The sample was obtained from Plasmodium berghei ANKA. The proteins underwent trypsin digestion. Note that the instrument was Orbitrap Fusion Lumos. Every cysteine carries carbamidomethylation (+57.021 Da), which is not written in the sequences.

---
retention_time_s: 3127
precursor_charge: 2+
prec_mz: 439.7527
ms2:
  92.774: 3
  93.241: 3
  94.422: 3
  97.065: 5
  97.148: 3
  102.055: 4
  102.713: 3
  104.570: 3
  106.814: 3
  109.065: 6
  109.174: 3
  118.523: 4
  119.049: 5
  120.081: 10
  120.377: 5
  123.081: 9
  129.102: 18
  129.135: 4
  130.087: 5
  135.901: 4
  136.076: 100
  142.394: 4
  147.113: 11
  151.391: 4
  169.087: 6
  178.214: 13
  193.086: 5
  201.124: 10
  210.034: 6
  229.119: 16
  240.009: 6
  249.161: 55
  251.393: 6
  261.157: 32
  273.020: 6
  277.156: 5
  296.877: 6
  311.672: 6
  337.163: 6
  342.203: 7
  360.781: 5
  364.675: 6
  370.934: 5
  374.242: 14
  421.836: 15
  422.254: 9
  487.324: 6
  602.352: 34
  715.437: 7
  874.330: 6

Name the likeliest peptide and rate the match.
* YIDLLNK | 0.98

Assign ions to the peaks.
136.08 imm Y; 249.16 a2; 602.35 y5; 261.16 y2; 129.10 y1-H2O; 229.12 ID internal; 374.24 y3; 147.11 y1; 201.12 ID-CO internal; 715.44 y6; 342.20 IDL internal; 487.32 y4; 277.16 b2; 130.09 y1-NH3

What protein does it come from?
Calponin homology domain-containing protein, putative (PBANKA_1311600, A0A509ANB3), residues 1201 to 1207 (other genes whose proteins hold it: 3).

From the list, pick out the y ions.
y1, y2, y3, y4, y5 and y6.